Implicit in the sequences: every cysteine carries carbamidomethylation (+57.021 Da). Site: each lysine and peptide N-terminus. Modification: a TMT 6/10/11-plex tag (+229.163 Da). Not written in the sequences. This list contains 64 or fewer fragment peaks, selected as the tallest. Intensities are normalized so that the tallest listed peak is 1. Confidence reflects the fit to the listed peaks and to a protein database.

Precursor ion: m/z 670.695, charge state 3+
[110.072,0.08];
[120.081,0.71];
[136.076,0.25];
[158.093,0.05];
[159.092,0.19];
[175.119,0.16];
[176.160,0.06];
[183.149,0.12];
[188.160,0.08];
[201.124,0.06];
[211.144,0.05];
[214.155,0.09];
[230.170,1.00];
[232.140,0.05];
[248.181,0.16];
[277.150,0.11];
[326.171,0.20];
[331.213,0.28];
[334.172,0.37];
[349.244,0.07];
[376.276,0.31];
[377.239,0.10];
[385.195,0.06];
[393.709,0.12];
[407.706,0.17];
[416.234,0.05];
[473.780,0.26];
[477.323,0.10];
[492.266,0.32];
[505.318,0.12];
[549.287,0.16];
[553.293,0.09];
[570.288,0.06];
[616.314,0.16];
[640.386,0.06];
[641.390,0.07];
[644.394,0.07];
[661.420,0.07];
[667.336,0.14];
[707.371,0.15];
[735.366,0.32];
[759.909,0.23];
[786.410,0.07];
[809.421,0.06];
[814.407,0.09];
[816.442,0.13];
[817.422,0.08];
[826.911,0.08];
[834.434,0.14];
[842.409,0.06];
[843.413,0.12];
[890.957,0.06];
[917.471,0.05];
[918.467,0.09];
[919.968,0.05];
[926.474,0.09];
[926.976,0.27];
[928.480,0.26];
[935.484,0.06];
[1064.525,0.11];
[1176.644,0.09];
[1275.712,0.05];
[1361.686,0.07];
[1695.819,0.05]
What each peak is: y1 = 376.276, y2 = 505.318, y3 = 661.420, y3^2 = 331.213, y6^2 = 473.780, y8 = 1176.644, y9 = 1275.712, y11^2 = 759.909, y12^2 = 817.422, b1 = 377.239, b2 = 492.266, b3 = 549.287, b4 = 735.366, b5 = 834.434, b6 = 935.484, b7 = 1064.525, y3-NH3 = 644.394, y5-NH3 = 816.442, b6-H2O = 917.471, a1 = 349.244, a4 = 707.371, int VT = 201.124, imm(F) = 120.081, imm(W) = 159.092, cleaved tag = 230.170
Potential peptides: {"FDGWVTELGDREK": "99%"}
Modified residues: only the fixed ones | Formula: C85[13C]8H142N20[15N]2O27 | Calculated monoisotopic mass: 2009.0624 Da | Explained intensity: 54% | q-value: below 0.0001 | Protein: Probable zeta-carotene desaturase (zds, Q31N27) | Residues: 317-329 | Measured neutral mass: 2009.063 Da | Residues the ladder does not order: L8-D10

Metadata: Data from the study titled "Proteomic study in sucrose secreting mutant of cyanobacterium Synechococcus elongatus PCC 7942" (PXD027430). Species of origin: Synechococcus elongatus PCC 7942 = FACHB-805. Experimental condition: strain: PCC 7942. Protease used: trypsin. Note that the instrument was Q Exactive HF.